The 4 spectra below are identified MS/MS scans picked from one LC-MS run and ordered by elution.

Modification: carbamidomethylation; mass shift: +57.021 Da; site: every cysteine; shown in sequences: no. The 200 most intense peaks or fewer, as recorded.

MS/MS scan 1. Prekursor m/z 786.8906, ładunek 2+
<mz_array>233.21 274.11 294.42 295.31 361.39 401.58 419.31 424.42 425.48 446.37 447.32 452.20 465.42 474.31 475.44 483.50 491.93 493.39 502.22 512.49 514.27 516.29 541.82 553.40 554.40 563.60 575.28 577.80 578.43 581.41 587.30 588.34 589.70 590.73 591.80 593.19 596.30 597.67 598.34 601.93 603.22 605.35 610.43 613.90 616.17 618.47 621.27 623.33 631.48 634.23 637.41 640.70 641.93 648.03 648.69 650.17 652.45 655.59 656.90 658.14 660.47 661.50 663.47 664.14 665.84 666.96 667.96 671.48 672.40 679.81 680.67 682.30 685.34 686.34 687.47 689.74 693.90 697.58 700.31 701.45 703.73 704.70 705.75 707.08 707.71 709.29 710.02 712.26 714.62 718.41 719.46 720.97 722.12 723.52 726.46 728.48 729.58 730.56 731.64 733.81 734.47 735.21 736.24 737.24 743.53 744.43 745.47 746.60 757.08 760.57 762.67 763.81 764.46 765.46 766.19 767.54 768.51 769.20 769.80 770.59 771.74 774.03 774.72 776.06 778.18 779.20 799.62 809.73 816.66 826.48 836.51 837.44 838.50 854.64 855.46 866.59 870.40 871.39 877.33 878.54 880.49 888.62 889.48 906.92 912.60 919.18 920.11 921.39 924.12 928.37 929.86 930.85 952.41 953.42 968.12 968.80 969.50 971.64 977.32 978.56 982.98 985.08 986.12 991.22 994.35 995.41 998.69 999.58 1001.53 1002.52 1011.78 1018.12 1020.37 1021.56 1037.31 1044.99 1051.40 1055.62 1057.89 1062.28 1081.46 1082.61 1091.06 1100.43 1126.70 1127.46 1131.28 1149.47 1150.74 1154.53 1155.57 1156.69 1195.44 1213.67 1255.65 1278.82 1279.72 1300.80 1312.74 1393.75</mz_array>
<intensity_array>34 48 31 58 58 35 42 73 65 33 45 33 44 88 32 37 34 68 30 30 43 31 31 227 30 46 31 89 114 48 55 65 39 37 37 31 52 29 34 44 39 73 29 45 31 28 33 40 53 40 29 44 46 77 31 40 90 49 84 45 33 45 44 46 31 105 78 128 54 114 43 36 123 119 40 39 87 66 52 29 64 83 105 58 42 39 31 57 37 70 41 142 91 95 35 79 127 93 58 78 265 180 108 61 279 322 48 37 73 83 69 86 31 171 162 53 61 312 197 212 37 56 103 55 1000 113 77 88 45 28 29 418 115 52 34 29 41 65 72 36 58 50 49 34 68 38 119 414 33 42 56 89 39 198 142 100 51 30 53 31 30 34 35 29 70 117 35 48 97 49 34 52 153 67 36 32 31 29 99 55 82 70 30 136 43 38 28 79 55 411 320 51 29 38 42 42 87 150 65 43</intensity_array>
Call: GASYLLMGQVEENR(+6) (confidence 0.99)
What each peak is: 778.18 parent-18^2; 837.44 y7; 921.39 b9; 553.40 y4; 1020.37 b10; 838.50 y7+i; 652.45 y5; 474.31 b5-18; 1081.46 y9; 1149.47 b11; 605.35 b6; 1082.61 y9+i; 1021.56 b10+i; 587.30 b6-18; 475.44 b5-18+i; 554.40 y4+i

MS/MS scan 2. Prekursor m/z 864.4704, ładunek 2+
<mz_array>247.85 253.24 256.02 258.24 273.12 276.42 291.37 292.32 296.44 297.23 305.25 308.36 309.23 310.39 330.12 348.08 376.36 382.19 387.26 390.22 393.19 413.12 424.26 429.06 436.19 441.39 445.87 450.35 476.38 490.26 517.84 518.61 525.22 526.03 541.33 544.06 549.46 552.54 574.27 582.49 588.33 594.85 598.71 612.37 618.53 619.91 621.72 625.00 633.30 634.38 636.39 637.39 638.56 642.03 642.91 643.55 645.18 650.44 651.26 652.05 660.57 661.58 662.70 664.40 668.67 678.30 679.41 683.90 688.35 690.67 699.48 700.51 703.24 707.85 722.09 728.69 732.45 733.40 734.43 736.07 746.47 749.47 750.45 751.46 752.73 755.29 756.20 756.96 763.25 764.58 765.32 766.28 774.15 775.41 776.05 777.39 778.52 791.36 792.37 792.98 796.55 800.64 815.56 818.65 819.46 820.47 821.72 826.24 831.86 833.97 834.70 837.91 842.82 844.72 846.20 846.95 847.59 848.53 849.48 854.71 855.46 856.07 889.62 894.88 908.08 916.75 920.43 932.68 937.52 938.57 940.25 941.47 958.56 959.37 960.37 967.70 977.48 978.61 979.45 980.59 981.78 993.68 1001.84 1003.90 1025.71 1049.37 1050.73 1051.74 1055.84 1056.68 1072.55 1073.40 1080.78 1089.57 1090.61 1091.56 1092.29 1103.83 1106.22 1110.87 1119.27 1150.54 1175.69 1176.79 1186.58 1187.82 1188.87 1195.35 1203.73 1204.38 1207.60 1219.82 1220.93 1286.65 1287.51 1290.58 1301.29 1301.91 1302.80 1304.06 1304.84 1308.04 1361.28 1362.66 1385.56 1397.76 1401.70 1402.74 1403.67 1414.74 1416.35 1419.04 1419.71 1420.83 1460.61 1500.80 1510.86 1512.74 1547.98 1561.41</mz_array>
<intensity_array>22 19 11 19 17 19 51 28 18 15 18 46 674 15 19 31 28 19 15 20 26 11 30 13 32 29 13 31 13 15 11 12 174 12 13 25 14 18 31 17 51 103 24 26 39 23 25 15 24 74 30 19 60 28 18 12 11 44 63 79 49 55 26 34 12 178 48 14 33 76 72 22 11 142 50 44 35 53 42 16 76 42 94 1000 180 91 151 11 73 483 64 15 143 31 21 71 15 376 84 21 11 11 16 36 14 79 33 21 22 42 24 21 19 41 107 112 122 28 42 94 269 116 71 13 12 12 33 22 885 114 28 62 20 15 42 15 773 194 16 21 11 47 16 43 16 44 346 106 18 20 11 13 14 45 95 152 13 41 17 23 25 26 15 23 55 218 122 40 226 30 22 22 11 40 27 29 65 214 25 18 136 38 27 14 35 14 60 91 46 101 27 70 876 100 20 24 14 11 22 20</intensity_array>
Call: AEIINHLADLLTDQR(+6) (confidence 0.99)
What each peak is: 751.46 y6; 937.52 y8; 1419.71 b13; 977.48 b9; 309.23 y2; 764.58 y13^2; 791.36 b7; 1050.73 y9; 855.46 parent-18^2; 1203.73 b11; 1187.82 y10; 1301.91 y11; 978.61 b9+i; 678.30 b6; 525.22 y4; 707.85 y12^2; 1304.84 b12; 1188.87 y10+i; 938.57 y8+i; 1051.74 y9+i; 1414.74 y12; 1420.83 b13+i; 1090.61 b10; 1402.74 b13-17; 792.37 b7+i; 1401.70 b13-18; 1186.58 b11-17; 679.41 b6+i; 1403.67 b13-17+i; 650.44 a6; 849.48 y7-17; 1286.65 b12-18; 424.26 y3; 1287.51 b12-18+i; 1302.80 y11+i; 526.03 y4+i

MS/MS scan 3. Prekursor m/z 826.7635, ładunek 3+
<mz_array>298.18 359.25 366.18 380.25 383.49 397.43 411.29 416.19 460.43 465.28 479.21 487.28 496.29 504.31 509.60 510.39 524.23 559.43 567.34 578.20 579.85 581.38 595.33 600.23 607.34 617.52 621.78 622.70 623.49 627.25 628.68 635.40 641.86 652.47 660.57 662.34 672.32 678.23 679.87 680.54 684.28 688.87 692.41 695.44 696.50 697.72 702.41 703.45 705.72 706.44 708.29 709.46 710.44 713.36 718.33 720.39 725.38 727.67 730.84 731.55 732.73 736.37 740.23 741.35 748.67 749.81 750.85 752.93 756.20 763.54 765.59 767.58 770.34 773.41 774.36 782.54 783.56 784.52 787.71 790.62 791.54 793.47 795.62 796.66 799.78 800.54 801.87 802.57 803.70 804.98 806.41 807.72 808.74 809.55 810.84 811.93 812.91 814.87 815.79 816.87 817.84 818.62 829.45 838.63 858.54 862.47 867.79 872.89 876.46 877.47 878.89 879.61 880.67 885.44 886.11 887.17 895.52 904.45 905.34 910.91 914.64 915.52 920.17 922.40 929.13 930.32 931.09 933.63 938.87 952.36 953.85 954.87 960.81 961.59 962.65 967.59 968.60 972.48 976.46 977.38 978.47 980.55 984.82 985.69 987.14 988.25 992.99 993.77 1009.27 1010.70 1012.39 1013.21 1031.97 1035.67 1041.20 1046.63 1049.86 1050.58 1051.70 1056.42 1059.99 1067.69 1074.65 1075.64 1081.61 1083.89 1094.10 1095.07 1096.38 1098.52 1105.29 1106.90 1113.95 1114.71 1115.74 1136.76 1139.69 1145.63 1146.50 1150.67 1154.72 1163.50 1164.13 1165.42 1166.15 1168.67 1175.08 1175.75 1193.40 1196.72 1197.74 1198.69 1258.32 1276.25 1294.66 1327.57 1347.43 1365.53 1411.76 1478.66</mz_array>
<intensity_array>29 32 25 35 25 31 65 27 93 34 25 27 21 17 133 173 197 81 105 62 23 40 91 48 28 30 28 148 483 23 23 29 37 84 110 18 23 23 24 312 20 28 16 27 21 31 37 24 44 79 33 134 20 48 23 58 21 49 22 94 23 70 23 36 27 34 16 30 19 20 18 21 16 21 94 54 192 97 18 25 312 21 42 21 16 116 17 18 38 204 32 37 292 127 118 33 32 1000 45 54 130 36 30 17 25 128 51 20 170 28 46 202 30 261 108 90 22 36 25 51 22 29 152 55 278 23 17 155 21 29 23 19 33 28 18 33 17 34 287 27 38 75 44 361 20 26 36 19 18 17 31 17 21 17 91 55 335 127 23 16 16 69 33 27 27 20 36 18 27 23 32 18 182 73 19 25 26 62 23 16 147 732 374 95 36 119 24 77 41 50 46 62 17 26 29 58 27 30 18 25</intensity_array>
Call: TVEEVLGHFGVNESTGLSLEQVK(+6) (confidence 0.99)
What each peak is: 1163.50 b22^2; 985.69 b19^2; 1049.86 b20^2 or y10-18; 791.54 b15-18^2; 929.13 b18^2; 885.44 b17^2; 879.61 y8; 920.17 b18-18^2; 622.70 y5; 1154.72 b22-18^2; 709.46 y6; 509.60 y4; 1168.67 b11; 800.54 b15^2; 1041.20 b20-18^2; 1067.69 y10; 1196.72 y11; 1197.74 y11+i; 880.67 y8+i

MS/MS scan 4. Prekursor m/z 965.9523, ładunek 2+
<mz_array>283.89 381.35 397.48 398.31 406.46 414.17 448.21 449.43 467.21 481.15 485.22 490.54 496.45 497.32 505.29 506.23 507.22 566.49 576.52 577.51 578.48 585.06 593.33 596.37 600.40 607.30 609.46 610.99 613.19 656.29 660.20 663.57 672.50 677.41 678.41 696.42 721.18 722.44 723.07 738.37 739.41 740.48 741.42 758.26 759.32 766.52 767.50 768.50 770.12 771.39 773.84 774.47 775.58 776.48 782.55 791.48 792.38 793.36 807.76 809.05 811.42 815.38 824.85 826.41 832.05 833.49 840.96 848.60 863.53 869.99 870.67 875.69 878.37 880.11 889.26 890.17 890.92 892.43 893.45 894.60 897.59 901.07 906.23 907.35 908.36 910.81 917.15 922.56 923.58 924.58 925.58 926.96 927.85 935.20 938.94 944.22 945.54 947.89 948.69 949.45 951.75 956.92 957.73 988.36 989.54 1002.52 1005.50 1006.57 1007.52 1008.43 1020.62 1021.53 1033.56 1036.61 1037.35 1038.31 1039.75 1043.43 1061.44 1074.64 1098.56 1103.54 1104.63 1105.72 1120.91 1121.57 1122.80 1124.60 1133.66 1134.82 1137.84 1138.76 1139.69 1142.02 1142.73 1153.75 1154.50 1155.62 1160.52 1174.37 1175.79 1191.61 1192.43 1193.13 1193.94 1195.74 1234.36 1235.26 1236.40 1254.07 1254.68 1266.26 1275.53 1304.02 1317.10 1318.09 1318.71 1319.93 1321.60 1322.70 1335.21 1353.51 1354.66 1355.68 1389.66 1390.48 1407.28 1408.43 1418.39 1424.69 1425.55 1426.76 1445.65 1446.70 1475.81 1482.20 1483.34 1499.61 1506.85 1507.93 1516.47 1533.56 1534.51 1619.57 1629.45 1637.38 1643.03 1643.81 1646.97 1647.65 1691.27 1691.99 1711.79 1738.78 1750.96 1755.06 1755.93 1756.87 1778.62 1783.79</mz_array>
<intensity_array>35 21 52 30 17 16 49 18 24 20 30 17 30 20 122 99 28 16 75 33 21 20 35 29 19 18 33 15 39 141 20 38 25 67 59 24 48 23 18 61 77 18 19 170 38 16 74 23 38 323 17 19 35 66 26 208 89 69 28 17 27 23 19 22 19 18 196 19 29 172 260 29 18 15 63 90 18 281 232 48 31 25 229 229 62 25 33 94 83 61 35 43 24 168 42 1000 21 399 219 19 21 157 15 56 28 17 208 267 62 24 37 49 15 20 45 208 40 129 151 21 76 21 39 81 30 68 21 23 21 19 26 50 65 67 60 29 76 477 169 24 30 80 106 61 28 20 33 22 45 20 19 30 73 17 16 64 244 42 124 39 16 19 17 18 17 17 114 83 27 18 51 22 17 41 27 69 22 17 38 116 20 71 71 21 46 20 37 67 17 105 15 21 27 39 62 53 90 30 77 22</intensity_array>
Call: SYFSQYGEVVDCVIMK(+6) (confidence 0.99)
What each peak is: 1155.62 y10; 771.39 y6; 1318.71 y11; 840.96 y14^2; 758.26 b6-18; 1160.52 b10; 956.92 parent-18^2; 1061.44 b9; 656.29 y5; 1043.43 b9-18; 1647.65 b14; 922.56 y15^2; 1098.56 y9; 1275.53 b11; 1446.70 y12; 613.19 b5; 485.22 b4; 496.45 y4; 467.21 b4-18; 815.38 b7-18

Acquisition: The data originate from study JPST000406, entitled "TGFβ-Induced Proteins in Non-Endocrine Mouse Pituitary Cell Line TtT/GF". Material from Mus musculus was analysed. Conditions of this sample: strain: TtT/GF; material: cultured cells; silac mix: vehicle (light) and TGFβ (heavy); fraction: fraction 4. The peptides result from digestion with trypsin. Data were collected on LTQ Orbitrap. MS2 resolution: low (0.5 m/z tolerance).